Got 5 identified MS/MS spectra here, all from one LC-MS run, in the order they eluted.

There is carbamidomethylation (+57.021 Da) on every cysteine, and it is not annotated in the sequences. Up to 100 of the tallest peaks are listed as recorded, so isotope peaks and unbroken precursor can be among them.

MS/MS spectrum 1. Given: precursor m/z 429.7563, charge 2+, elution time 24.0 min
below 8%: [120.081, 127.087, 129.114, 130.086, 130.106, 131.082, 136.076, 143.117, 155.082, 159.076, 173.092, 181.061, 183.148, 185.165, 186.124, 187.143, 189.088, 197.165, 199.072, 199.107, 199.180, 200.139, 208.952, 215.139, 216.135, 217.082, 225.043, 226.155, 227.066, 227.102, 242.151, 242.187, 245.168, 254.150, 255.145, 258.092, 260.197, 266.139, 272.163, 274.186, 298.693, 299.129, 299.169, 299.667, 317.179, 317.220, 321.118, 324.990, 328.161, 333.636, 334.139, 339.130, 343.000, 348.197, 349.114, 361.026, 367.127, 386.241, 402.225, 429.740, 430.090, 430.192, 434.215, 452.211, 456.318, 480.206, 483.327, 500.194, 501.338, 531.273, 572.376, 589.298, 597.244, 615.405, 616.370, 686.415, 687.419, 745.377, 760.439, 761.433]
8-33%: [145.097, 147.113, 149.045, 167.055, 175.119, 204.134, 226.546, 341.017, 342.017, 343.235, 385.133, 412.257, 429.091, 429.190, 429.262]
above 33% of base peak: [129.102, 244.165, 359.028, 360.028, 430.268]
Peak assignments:
| m/z | ion |
|---|---|
| 147.113 | y1 |
| 260.197 | y2 |
| 501.338 | y5 |
| 572.376 | y6 |
| 686.415 | y7 |
| 173.092 | b2 |
| 129.102 | y1-H2O |
| 130.086 | y1-NH3 |
| 242.187 | y2-H2O |
| 155.082 | b2-H2O |
| 145.097 | a2 |
| 130.106 | y1-H2O M+1 |
| 687.419 | y7 M+1 |
Peptide candidates: {"ATNAAAVLK": "90%"}
Share of listed intensity explained: 16% | Protein match: UDP-N-acetylmuramoylalanine--D-glutamate ligase (murD, H9UEN3)

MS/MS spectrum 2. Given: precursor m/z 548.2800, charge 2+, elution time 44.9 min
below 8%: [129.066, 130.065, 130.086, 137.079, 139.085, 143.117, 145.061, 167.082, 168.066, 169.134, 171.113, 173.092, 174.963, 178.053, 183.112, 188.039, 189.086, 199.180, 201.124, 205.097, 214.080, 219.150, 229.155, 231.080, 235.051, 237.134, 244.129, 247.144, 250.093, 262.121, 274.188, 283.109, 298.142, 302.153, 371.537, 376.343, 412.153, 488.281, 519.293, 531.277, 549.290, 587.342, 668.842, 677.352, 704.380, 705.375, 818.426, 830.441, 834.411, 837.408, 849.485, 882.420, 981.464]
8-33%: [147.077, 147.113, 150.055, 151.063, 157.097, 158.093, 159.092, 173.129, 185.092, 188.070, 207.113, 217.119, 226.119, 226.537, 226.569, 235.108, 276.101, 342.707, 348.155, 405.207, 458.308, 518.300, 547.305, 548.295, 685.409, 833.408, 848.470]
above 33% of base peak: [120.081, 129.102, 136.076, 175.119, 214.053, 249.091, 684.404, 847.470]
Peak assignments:
| m/z | ion |
|---|---|
| 175.119 | y1 |
| 458.308 | y4 |
| 684.404 | y6 |
| 342.707 | y6²⁺ |
| 847.470 | y7 |
| 249.091 | b2 |
| 412.153 | b3 |
| 158.093 | y1-NH3 |
| 830.441 | y7-NH3 |
| 185.092 | b2-CH4SO |
| 231.080 | b2-H2O |
| 348.155 | b3-CH4SO |
| 298.142 | int(PEA) |
| 136.076 | imm. Y |
| 137.079 | imm. Y M+1 |
| 250.093 | b2 M+1 |
| 685.409 | y6 M+1 |
| 848.470 | y7 M+1 |
Peptide candidates: {"TM[Oxidation]YPEAVLR": "95%"}
Share of listed intensity explained: 38% | Protein match: Ribosomal protein uS12 methylthiotransferase RimO (rimO, H9UDW7)

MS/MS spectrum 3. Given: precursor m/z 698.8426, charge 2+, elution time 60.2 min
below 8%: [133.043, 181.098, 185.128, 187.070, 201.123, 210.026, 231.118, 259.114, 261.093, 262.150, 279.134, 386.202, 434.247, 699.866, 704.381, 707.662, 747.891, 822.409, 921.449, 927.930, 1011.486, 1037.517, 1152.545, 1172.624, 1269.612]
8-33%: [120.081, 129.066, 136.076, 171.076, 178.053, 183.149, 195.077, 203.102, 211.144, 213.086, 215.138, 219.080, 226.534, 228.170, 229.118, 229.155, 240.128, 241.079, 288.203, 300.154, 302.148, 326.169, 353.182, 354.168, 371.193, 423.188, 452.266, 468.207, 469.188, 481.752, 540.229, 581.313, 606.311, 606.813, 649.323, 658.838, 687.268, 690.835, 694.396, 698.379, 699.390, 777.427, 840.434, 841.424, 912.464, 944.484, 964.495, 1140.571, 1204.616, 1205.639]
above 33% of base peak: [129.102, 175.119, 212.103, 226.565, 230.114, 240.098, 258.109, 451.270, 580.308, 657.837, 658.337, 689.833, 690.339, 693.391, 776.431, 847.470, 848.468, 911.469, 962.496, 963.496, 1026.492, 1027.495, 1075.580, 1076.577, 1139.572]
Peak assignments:
| m/z | ion |
|---|---|
| 175.119 | y1 |
| 288.203 | y2 |
| 451.270 | y3 |
| 580.308 | y4 |
| 693.391 | y5 |
| 840.434 | y6 |
| 911.469 | y7 |
| 1026.492 | y8 |
| 1139.572 | y9 |
| 258.109 | b2 |
| 371.193 | b3 |
| 434.247 | y3-NH3 |
| 776.431 | y6-CH4SO |
| 822.409 | y6-H2O |
| 847.470 | y7-CH4SO |
| 962.496 | y8-CH4SO |
| 1075.580 | y9-CH4SO |
| 1204.616 | y10-CH4SO |
| 240.098 | b2-H2O |
| 241.079 | b2-NH3 |
| 353.182 | b3-H2O |
| 354.168 | b3-NH3 |
| 468.207 | b4-H2O |
| 469.188 | b4-NH3 |
| 540.229 | b5-NH3 |
| 687.268 | b6-NH3 |
| 230.114 | a2 |
| 689.833 | precursor-H2O²⁺ |
| 187.070 | int(DA) |
| 201.123 | int(ID-CO) |
| 219.080 | int(AM[Oxidation]) |
| 229.118 | int(ID) |
| 300.154 | int(IDA) |
| 136.076 | imm. Y |
| 231.118 | a2 M+1 |
| 259.114 | b2 M+1 |
| 581.313 | y4 M+1 |
| 690.339 | precursor-H2O²⁺ M+1 |
| 690.835 | precursor-H2O²⁺ M+2 |
| 694.396 | y5 M+1 |
| 777.427 | y6-CH4SO M+1 |
| 848.468 | y7-CH4SO M+1 |
| 912.464 | y7 M+1 |
| 963.496 | y8-CH4SO M+1 |
| 964.495 | y8-CH4SO M+2 |
| 1027.495 | y8 M+1 |
| 1076.577 | y9-CH4SO M+1 |
| 1140.571 | y9 M+1 |
Peptide candidates: {"QEIDAM[Oxidation]IEYIR": "99%"}
Share of listed intensity explained: 66% | Protein match: L-lysine 2,3-aminomutase (Ferpe_0541, H9UAY6)

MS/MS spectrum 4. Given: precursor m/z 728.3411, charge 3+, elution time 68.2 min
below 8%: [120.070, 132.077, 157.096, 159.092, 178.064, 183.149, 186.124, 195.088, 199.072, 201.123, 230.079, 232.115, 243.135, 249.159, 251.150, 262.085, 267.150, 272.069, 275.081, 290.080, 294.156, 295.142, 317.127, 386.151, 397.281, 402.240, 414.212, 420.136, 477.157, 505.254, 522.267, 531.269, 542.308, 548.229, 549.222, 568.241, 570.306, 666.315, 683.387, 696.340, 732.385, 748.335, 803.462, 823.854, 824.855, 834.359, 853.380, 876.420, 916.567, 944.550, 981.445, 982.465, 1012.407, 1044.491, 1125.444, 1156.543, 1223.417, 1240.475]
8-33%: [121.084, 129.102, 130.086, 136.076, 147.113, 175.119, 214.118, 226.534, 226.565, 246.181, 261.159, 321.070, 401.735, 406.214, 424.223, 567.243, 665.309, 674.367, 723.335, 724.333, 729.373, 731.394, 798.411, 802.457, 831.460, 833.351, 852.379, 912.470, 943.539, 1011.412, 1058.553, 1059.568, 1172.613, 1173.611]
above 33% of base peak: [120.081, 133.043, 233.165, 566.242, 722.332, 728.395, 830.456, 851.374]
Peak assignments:
| m/z | ion |
|---|---|
| 147.113 | y1 |
| 246.181 | y2 |
| 406.214 | y3 |
| 566.242 | y4 |
| 665.309 | y5 |
| 722.332 | y6 |
| 851.374 | y7 |
| 1011.412 | y8 |
| 1125.444 | y9 |
| 1240.475 | y10 |
| 823.854 | y14²⁺ |
| 261.159 | b2 |
| 424.223 | b3 |
| 674.367 | b5 |
| 731.394 | b6 |
| 830.456 | b7 |
| 943.539 | b8 |
| 1172.613 | b10 |
| 129.102 | y1-H2O |
| 130.086 | y1-NH3 |
| 548.229 | y4-H2O |
| 233.165 | a2 |
| 802.457 | a7 |
| 157.096 | int(GV) |
| 195.088 | int(HG) |
| 230.079 | int(DN) |
| 251.150 | int(LH) |
| 262.085 | int(CE-CO) |
| 272.069 | int(CE-H2O) |
| 275.081 | int(NC) |
| 290.080 | int(CE) |
| 294.156 | int(HGV) |
| 317.127 | int(GVC) |
| 321.070 | int(CC) |
| 414.212 | int(YLH) |
| 420.136 | int(VCC) |
| 477.157 | int(GVCC) |
| 120.081 | imm. F |
| 133.043 | imm. C(cam) |
| 136.076 | imm. Y |
| 121.084 | imm. F M+1 |
| 567.243 | y4 M+1 |
| 568.241 | y4 M+2 |
| 666.315 | y5 M+1 |
| 723.335 | y6 M+1 |
| 724.333 | y6 M+2 |
| 803.462 | a7 M+1 |
| 831.460 | b7 M+1 |
| 852.379 | y7 M+1 |
| 853.380 | y7 M+2 |
| 944.550 | b8 M+1 |
| 1012.407 | y8 M+1 |
| 1173.611 | b10 M+1 |
Peptide candidates: {"FLYLHGVIDNCEGVCCVK": "99%"}
Share of listed intensity explained: 68% | Protein match: ATP-binding protein (Ferpe_1580, H9UDQ1)

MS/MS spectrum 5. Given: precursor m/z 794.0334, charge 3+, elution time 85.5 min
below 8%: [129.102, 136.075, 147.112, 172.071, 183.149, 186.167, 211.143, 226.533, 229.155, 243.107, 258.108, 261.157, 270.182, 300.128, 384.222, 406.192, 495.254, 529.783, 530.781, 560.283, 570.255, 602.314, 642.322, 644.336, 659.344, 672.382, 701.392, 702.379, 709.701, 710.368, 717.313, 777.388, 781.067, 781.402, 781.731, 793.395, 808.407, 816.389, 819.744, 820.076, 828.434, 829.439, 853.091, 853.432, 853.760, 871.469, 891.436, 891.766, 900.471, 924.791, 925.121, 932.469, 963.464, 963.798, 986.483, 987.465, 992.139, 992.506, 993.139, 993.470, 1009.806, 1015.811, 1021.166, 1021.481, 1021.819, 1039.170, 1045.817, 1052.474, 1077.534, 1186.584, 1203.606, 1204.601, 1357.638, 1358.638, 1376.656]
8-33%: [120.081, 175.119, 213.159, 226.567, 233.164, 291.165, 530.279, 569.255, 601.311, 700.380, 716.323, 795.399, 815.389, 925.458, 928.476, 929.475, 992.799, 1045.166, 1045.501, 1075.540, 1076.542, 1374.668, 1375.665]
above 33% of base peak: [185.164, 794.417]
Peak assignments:
| m/z | ion |
|---|---|
| 147.112 | y1 |
| 300.128 | y4²⁺ |
| 987.465 | y7 |
| 261.157 | b2 |
| 891.436 | b14²⁺ |
| 129.102 | y1-H2O |
| 233.164 | a2 |
| 120.081 | imm. F |
| 136.075 | imm. Y |
Peptide candidates: {"FLQEQLNEFDEM[Oxidation]LKEYCK": "90%"}
Share of listed intensity explained: 7% | Protein match: Transposase (Ferpe_1556, H9UDN0)
Another precursor seems to contribute: IVGNQFLVFYDGSK/2 at m/z 793.91, with b2 213.159, b3 270.182, y3 291.165, b4 384.222, y4 406.192, y5 569.255, y6 716.323, y7 815.389, y8 928.476, y9 1075.540, y10 1203.606, y12 1374.668

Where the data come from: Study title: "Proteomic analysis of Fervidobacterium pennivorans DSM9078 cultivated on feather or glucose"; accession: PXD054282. Origin (species): Fervidobacterium pennivorans DSM 9078. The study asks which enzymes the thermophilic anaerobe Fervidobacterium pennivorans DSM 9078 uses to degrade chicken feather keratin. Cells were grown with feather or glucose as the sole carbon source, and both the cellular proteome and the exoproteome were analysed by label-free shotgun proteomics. The sample: strain: DSM 9078; genome: CP003260. The sample was digested using trypsin. The spectra were recorded on Orbitrap Exploris 480.